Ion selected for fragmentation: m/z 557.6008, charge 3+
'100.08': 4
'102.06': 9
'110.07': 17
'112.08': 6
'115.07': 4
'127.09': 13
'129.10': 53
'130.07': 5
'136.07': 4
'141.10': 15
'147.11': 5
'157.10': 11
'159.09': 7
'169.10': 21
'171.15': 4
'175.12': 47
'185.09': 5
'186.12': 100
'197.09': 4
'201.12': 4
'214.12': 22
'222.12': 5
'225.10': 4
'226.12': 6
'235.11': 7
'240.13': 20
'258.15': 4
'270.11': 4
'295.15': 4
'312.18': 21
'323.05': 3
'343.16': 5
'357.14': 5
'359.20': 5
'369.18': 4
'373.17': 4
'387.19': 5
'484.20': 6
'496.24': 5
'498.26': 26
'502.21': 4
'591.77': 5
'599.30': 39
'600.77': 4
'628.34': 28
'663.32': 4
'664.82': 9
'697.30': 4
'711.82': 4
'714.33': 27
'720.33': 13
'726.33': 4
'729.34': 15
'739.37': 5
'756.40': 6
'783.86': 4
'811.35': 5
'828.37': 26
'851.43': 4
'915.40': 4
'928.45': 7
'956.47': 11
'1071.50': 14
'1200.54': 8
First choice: NVEKEDKNDTWHR
Match probability: 0.99
Formula: C70H107N23O25
Calculated monoisotopic mass: 1669.7808 Da
Precursor error: -0.2 ppm
Matched intensity: 62%
Observed mass: 1669.781 Da
Peak labels:
| m/z | ion |
|---|---|
| 102.06 | immonium E |
| 110.07 | immonium H |
| 175.12 | y1+ |
| 186.12 | a2+ |
| 197.09 | b2-NH3+ |
| 214.12 | b2+ |
| 240.13 | internal EK-H2O |
| 258.15 | internal EK |
| 295.15 | y2-NH3+ |
| 312.18 | y2+ |
| 343.16 | b3+ |
| 369.18 | internal EKE-H2O |
| 373.17 | internal KED |
| 387.19 | internal EKE |
| 498.26 | y3+ |
| 502.21 | internal EKED |
| 591.77 | y9-H2O++ |
| 599.30 | y4+ |
| 600.77 | y9++ |
| 664.82 | y10++ |
| 714.33 | y5+ |
| 720.33 | y11-H2O++ |
| 729.34 | y11++ |
| 811.35 | y6-NH3+ |
| 828.37 | y6+ |
| 956.47 | y7+ |
| 1071.50 | y8+ |
| 1200.54 | y9+ |

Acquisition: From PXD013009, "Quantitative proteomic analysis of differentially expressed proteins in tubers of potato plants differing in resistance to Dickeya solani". Organism(s): Solanum tuberosum. Sample conditions: material: tuber tissue. Protein digestion was performed with trypsin. The peptides were measured on Q Exactive.